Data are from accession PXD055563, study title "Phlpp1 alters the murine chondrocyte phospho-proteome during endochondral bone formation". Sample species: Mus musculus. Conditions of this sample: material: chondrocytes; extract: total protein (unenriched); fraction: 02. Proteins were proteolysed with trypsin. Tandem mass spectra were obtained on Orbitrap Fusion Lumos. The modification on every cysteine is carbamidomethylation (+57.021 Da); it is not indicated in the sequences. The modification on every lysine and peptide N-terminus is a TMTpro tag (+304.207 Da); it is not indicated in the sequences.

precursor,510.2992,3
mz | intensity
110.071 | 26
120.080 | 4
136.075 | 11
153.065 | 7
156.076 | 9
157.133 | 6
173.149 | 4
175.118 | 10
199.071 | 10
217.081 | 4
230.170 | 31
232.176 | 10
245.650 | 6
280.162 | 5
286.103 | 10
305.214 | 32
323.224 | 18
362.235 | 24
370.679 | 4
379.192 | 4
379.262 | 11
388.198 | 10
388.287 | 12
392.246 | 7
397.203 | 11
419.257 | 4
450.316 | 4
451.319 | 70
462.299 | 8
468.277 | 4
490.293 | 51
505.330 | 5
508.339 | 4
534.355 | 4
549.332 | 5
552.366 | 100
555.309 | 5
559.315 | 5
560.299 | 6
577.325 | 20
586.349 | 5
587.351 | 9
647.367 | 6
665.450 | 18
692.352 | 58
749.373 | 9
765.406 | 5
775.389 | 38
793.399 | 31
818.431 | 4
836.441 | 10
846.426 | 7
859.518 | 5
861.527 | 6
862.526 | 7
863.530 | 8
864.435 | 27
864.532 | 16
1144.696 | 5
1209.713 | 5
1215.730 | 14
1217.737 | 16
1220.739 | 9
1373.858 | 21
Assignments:
- 199.07: internal-DT-H2O
- 217.08: internal-DT
- 305.21: whole tag
- 362.24: b1
- 451.32: y1
- 462.30: a2
- 490.29: b2
- 534.36: y2-H2O
- 549.33: a3
- 552.37: y2
- 559.32: b3-H2O
- 560.30: b3-NH3
- 577.33: b3
- 665.45: y3
- 692.35: b4
- 765.41: a5
- 775.39: b5-H2O
- 793.40: b5
- 836.44: a6
- 846.43: b6-H2O
- 864.44: b6
Assignment: GQSDTAITK (confidence 99%)
PTMs: only the fixed ones
Chemical formula: C53[13C]14H115N13[15N]4O22
Backbone bonds with an ion: 8 of 8
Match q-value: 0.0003
Protein's organism: Mus musculus
Measured neutral mass: 1527.876 Da